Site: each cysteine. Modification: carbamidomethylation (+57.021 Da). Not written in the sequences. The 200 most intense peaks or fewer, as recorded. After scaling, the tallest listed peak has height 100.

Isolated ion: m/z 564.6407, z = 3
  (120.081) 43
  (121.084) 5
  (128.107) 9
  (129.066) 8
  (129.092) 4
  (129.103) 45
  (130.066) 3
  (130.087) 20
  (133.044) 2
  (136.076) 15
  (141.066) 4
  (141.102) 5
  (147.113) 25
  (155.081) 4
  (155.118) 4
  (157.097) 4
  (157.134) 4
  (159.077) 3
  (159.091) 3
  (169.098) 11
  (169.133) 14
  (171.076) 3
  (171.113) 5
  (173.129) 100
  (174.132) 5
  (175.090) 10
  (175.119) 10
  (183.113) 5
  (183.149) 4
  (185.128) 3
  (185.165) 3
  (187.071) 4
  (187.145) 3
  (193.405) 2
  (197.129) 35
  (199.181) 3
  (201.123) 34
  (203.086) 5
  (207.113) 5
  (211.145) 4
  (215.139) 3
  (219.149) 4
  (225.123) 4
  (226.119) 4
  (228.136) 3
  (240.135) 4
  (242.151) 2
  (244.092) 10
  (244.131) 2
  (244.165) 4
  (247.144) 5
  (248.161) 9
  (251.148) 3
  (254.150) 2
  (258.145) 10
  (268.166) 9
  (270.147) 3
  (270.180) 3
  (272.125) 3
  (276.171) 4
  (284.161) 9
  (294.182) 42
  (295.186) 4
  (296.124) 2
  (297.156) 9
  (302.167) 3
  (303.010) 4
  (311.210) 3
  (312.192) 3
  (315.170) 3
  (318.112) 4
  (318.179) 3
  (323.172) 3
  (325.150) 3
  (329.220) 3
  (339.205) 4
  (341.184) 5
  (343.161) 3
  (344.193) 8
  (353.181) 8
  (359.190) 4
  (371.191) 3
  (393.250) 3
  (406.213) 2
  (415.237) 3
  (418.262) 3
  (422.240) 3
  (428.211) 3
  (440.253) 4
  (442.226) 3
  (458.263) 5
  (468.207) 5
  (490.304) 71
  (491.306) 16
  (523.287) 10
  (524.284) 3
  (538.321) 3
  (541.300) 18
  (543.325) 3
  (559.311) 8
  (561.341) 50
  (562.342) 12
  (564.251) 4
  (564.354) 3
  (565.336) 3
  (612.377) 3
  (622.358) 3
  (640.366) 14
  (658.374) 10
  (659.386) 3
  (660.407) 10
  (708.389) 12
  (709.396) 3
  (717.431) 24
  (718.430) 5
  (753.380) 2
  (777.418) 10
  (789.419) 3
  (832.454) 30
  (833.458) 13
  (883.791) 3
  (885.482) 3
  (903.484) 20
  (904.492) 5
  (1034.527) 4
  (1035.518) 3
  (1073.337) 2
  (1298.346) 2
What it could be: {"TVTSLGVMADGVAPVFK": "very high, 99%"}
Modified residues: none
Elemental formula: C76H126N18O23S
Calculated mass: 1690.8964 Da
Cleavages seen: 13 of 16
Source protein: WW domain-binding protein 4 (WBP4, O75554)
Position in protein: 341-357
Species: Homo sapiens
Measured neutral mass: 1690.900 Da
Fragment matches: y1 at 147.113, y2 at 294.182, y3 at 393.250, y3^2 at 197.129, y4 at 490.304, y5 at 561.341, y6 at 660.407, y7 at 717.431, y8 at 832.454, y9 at 903.484, y10 at 1034.527, b2 at 201.123, b3 at 302.167, b6 at 559.311, b7 at 658.374, b8 at 789.419, y1-18 at 129.103, y1-17 at 130.087, y2-18 at 276.171, y9-18 at 885.482, b2-18 at 183.113, b3-18 at 284.161, b4-18 at 371.191, b6-18 at 541.300, b7-18 at 640.366, a2 at 173.129, AP-28 internal at 141.102, GV internal at 157.097, AD-28 internal at 159.077, AP internal at 169.098, LG internal at 171.113, MA-28 internal at 175.090, AD internal at 187.071, MA internal at 203.086, VF-28 internal at 219.149, GVA internal at 228.136, SLG-18 internal at 240.135, ADG internal at 244.092, VF internal at 247.144, SLG internal at 258.145, VAP internal at 268.166, LGV internal at 270.180, DGV internal at 272.125, MAD internal at 318.112, ADGV internal at 343.161, TSLG internal at 359.190, APVF internal at 415.237, F immonium at 120.081, F immonium M+1 at 121.084, a2 M+1 at 174.132, y2 M+1 at 295.186, y4 M+1 at 491.306, y5 M+1 at 562.342, y7 M+1 at 718.430, y8 M+1 at 833.458, y9 M+1 at 904.492

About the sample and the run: Taxon: Homo sapiens. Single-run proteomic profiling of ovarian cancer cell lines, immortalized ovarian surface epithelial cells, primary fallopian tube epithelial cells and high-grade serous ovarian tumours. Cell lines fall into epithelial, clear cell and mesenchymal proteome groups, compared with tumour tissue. Protein digestion was performed with trypsin. Fragmentation used: HCD.